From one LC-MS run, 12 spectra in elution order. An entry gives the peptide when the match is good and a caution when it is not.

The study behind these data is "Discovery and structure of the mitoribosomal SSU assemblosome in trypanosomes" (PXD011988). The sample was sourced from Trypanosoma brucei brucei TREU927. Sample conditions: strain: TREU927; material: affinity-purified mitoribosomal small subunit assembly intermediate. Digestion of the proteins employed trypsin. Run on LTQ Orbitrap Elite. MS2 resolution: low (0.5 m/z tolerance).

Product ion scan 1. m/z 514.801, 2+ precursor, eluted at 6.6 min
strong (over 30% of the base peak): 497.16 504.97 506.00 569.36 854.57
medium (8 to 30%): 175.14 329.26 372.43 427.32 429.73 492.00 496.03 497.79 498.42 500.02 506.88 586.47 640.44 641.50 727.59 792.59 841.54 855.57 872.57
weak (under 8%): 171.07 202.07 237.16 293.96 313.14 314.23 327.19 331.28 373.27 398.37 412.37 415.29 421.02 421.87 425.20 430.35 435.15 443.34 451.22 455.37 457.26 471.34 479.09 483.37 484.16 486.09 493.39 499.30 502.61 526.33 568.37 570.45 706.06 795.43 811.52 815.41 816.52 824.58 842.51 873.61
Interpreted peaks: {"175.14": "y1+", "331.28": "y2+", "586.47": "y5+", "329.26": "y6++", "429.73": "y8++", "171.07": "b2+", "372.43": "b4+", "443.34": "b5+", "854.57": "b9+", "314.23": "y2-NH3+", "427.32": "y3-NH3+", "498.42": "y4-NH3+", "569.36": "y5-NH3+", "640.44": "y6-NH3+", "841.54": "y8-NH3+", "425.20": "b5-H2O+", "497.16": "b6-NH3+ or y4-H2O+", "506.00": "precursor-H2O++", "499.30": "y4-NH3+ iso1", "570.45": "y5-NH3+ iso1", "641.50": "y6-NH3+ iso1", "855.57": "b9+ iso1"}
Peptide call: GLNSAAALRR
Match probability: 80%
Not ruled out: anything else [20%]
Neutral mass: 1027.587 Da

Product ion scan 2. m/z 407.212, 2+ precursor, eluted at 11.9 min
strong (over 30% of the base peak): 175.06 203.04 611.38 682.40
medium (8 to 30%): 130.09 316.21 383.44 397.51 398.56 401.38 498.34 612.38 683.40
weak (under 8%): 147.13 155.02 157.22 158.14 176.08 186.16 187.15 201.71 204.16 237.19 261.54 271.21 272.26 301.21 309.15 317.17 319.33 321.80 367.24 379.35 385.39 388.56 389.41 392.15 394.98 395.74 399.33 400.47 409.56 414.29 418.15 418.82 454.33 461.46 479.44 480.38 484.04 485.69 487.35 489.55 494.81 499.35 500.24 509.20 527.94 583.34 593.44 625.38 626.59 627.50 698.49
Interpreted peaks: {"498.34": "y4+", "611.38": "y5+", "682.40": "y6+", "203.04": "b2+", "316.21": "b3+", "130.09": "y1-NH3+", "175.06": "a2+", "499.35": "y4+ iso1", "612.38": "y5+ iso1", "683.40": "y6+ iso1"}
Peptide call: MALSTYK
Match probability: 60%
Not ruled out: anything else [40%]
Neutral mass: 812.409 Da

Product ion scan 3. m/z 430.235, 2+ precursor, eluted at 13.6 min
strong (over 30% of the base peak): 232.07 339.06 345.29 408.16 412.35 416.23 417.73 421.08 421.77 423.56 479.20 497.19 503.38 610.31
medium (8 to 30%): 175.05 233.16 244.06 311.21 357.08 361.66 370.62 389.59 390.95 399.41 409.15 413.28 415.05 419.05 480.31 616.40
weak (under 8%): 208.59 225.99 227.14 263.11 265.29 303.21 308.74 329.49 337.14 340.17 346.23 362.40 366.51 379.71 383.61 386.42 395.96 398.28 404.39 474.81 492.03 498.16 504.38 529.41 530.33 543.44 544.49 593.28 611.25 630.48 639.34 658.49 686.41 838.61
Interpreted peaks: {"175.05": "y1+", "232.07": "y2+", "345.29": "y3+", "416.23": "y4+", "208.59": "y4++", "503.38": "y5+", "616.40": "y6+", "308.74": "y6++", "244.06": "b2+", "357.08": "b3+", "225.99": "b2-H2O+", "339.06": "b3-H2O+", "497.19": "b5-H2O+", "610.31": "b6-H2O+", "421.08": "precursor-H2O++", "504.38": "y5+ iso1"}
Peptide call: ENLSALGR
Match probability: 95%
Not ruled out: nothing close
Bond coverage: 6 of 7
Neutral mass: 858.455 Da

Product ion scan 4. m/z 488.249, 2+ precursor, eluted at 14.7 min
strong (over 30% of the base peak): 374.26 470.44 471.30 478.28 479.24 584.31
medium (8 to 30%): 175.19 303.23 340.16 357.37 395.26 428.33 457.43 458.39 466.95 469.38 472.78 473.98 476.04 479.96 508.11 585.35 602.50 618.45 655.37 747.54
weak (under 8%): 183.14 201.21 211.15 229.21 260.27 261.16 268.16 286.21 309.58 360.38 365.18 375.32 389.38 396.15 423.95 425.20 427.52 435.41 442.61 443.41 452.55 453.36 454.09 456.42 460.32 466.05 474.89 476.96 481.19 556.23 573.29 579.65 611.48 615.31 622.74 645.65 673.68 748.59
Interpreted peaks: {"175.19": "y1+", "303.23": "y2+", "374.26": "y3+", "618.45": "y5+", "747.54": "y6+", "229.21": "b2+", "602.50": "b5+", "286.21": "y2-NH3+", "469.38": "y4-H2O+", "211.15": "b2-H2O+", "340.16": "b3-H2O+", "471.30": "b4-H2O+", "584.31": "b5-H2O+", "655.37": "b6-H2O+", "201.21": "a2+", "479.24": "precursor-H2O++", "375.32": "y3+ iso1", "585.35": "b5-H2O+ iso1", "748.59": "y6+ iso1"}
Peptide call: EVEMLAQR
Match probability: 85%
Not ruled out: anything else [15%]
Bond coverage: 5 of 7
Neutral mass: 974.483 Da

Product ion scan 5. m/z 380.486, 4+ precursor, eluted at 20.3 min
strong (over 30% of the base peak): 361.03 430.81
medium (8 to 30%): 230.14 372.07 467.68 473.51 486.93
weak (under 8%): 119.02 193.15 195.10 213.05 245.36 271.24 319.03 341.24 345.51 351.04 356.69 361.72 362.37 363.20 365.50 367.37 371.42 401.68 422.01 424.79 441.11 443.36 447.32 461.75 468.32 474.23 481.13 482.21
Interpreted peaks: no ion series assigned
Peptide call: not identified
Neutral mass: 1517.915 Da

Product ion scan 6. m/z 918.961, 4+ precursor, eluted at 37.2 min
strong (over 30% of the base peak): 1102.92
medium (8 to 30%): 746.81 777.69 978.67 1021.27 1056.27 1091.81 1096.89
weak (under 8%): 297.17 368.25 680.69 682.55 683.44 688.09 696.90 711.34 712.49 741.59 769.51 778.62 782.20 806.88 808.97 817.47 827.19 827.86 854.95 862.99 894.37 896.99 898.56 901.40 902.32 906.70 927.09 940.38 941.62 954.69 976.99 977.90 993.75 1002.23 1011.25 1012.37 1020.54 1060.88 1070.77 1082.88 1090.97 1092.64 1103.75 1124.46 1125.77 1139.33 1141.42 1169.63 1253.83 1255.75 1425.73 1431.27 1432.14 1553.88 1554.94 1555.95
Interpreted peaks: no ion series assigned
Peptide call: no peptide assigned
Neutral mass: 3671.815 Da

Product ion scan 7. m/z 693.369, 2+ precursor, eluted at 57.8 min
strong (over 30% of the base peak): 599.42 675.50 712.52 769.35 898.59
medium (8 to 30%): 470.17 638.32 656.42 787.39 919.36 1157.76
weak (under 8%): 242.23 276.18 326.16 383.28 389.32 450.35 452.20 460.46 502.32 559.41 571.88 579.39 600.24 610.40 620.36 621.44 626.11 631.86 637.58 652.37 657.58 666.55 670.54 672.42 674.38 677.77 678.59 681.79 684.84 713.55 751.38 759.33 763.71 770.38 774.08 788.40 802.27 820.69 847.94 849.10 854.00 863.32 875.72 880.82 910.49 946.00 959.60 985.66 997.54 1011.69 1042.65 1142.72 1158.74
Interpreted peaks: no ion series assigned
Peptide call: unassigned
Neutral mass: 1384.723 Da

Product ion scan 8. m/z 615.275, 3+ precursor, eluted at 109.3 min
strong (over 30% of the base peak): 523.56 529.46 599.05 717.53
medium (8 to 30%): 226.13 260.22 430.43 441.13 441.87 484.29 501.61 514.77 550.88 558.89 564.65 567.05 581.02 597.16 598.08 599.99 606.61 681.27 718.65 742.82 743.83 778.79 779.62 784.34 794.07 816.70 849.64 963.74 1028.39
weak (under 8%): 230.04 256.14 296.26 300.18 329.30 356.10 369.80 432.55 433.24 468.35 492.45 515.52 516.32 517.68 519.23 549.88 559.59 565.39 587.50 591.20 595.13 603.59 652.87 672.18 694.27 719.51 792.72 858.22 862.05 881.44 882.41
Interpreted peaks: no ion series assigned
Peptide call: unknown
Neutral mass: 1842.803 Da

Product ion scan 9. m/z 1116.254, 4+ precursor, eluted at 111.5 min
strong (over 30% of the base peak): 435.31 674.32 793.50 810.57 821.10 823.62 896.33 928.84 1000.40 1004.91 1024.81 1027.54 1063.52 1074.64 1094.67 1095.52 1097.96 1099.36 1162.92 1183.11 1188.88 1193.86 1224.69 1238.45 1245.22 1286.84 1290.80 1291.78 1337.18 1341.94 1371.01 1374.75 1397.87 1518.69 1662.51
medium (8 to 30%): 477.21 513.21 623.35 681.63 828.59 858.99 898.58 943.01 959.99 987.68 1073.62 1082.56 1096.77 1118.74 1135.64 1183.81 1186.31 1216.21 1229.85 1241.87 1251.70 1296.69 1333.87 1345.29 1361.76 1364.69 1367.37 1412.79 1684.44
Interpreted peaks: no ion series assigned
Peptide call: unidentified
Neutral mass: 4460.987 Da

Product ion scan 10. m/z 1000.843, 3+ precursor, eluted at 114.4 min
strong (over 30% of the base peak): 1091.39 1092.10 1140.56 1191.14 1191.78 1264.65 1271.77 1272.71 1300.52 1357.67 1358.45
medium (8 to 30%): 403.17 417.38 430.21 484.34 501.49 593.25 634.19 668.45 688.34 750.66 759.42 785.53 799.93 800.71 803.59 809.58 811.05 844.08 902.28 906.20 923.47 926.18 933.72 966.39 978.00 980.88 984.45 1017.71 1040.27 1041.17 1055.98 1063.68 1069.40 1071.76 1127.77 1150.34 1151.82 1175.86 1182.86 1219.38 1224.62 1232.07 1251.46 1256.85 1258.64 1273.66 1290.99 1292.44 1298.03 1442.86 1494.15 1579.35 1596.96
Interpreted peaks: no ion series assigned
Peptide call: none found
Neutral mass: 2999.507 Da

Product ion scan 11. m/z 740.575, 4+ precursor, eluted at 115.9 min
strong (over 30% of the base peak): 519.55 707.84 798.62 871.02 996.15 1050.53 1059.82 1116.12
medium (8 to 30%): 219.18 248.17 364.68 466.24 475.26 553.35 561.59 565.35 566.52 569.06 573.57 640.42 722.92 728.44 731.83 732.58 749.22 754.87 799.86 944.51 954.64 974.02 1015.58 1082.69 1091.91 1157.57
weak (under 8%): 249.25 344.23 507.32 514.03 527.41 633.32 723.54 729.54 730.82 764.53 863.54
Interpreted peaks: no ion series assigned
Peptide call: unidentified
Neutral mass: 2958.271 Da

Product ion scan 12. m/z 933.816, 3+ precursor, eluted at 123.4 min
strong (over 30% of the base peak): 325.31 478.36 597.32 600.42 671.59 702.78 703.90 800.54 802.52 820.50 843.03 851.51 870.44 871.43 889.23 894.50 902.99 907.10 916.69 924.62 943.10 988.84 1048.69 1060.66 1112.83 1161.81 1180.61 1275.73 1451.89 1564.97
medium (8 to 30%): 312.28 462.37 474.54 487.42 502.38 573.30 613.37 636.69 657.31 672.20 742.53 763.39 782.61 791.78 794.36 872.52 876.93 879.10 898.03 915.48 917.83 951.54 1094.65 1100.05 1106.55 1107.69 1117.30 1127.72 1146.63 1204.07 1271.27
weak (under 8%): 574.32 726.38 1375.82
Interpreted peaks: no ion series assigned
Peptide call: none found
Neutral mass: 2798.426 Da